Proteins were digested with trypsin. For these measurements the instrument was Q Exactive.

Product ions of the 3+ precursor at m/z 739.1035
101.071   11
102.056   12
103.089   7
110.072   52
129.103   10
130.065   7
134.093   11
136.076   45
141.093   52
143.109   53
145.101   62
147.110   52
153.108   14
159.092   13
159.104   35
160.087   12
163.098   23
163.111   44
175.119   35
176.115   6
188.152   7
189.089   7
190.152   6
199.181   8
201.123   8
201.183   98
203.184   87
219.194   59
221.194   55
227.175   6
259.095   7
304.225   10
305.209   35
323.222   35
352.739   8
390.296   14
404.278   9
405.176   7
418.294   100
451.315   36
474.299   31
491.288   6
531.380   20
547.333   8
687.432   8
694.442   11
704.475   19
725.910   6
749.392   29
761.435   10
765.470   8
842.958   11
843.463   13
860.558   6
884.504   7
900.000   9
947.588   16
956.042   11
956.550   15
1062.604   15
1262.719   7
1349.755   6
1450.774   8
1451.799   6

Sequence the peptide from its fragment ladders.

A precursor at m/z 739.1035 with charge 3+ means a neutral mass of 2214.289 Da.

y-ion series, C-terminus onward, starting at 19.018 (water plus a proton):
y1 175.119: +156.101 = R
y3 704.475: +529.356 = a gap that may be K(+304.21) + P (this step gives no order)
y 860.558: +156.083 = a gap that may be R, or G + V (this step gives no order)
y 947.588: +87.030 = S
y 1062.604: +115.016 = D
y 1262.719: +200.115 = a gap that may be L/I + S, or T + V (this step gives no order)
y 1349.755: +87.036 = S
Beyond the last y ion, up to the whole peptide (MH+): 865.54 = a gap that may be E + K(+304.21), after taking off the terminal +304.21 (this step gives no order)

b series | from N-terminus | start H+ (1.007):
b1 418.294: +417.287 = L/I with the terminal +304.21
b2 531.380: +113.086 = L/I
b3 694.442: +163.062 = Y
b4 765.470: +71.028 = A

b 765.470 plus y 1349.755 differs from the neutral mass plus two protons by 101.08 = T

That gives [iTRAQ8plex]-LLYATS{200.115}DS{156.083}{529.356}R; these steps do not settle the rest. Each L may be isoleucine.

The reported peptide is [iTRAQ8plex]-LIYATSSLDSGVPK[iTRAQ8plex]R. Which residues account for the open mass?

SL weighs 200.116, for the gap of 200.115.
GV weighs 156.090, for the gap of 156.083.
PK[iTRAQ8plex] weighs 529.353, for the gap of 529.356.
Peptide mass: 2214.283 Da (calculated).

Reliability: secure
Fragment matches:
Imm-Y: 136.08
y1+: 175.12
cleaved tag: 305.21
y3++: 352.74
a1+: 390.30
b1+: 418.29
y6++: 474.30
b2+: 531.38
y3-NH3+: 687.43
b3+: 694.44
y3+: 704.48
y11++: 725.91
y12++: 761.44
b4+: 765.47
y13++: 842.96
y13++ isotope: 843.46
y5+: 860.56
y6+: 947.59
y7+: 1062.60
y9+: 1262.72
y10+: 1349.76